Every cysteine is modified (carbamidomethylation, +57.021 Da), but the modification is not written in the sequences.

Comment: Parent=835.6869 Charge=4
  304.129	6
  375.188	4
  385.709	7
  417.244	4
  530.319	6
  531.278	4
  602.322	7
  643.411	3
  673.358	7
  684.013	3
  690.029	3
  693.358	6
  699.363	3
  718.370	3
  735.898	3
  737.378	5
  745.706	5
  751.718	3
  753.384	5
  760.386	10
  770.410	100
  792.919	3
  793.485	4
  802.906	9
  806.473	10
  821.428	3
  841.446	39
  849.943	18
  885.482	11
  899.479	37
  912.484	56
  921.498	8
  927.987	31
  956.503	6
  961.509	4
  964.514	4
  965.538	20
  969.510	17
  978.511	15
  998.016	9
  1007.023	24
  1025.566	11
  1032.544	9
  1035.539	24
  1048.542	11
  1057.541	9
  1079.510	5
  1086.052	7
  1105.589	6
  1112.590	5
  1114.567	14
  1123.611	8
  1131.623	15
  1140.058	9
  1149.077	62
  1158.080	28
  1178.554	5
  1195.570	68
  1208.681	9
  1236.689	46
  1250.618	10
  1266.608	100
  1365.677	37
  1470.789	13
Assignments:
mz,ion
531.278,y5
602.322,y6
673.358,y7
770.410,y8
385.709,y8^2
841.446,y9
912.484,y10
1025.566,y11
1112.590,y12
793.485,b7
965.538,b9
1123.611,b11
1236.689,b12
1470.789,b14
735.898,b14^2
792.919,b16^2
821.428,b17^2
849.943,b18^2
899.479,b19^2
927.987,b20^2
978.511,b21^2
1007.023,b22^2
1057.541,b23^2
1086.052,b24^2
1114.567,b25^2
1158.080,b26^2
753.384,y8-NH3
417.244,b8-NH3^2
1105.589,b11-H2O
969.510,b21-H2O^2
998.016,b22-H2O^2
1048.542,b23-H2O^2
1149.077,b26-H2O^2
Best hit: DVVRPLIGDGTLPHGGGGVGTGTGGSLAAPAAGEIGR [almost certain]
PTMs: none
Error: -4.4 ppm
Protein match: Uncharacterized protein (PPAR00522_LOCUS11333, A0A7S0YKC6)
Observed mass: 3338.718 Da
Order not fixed by the main ion series: D1-I7, G8-D9, G10-T11, P13-H14, G33-R37
Probable second peptide in the scan: VGM[Oxidation]VACNDYLLLER/2 at m/z 834.90, with b3 304.129, y5 643.411, y6 806.473, y7 921.498, y8 1035.539, y9 1195.570, y10 1266.608, y11 1365.677

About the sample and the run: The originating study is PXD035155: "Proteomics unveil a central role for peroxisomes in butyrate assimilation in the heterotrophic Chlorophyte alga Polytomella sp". The material is from Polytomella sp. SAG 198.80. Sample conditions: strain: SAG 198.80; material: cells; medium: HAP medium with acetate (1 gC/L); time: exponential growth phase. The digest was prepared with trypsin. Data were collected on Q Exactive HF.